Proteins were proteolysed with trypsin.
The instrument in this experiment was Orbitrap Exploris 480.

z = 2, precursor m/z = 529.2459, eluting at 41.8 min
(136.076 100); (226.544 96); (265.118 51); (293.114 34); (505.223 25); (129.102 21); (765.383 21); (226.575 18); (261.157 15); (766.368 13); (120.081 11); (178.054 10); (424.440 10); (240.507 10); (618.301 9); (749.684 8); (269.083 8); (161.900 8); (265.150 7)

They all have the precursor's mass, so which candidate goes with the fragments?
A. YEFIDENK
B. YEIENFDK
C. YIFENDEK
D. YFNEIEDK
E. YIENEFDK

The peptide is YEFIDENK (A).

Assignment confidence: secure, 99%
Ions assigned:
120.081 → immonium F
129.102 → y1-H2O
136.076 → immonium Y
261.157 → y2
265.118 → a2
293.114 → b2
505.223 → y4
618.301 → y5
765.383 → y6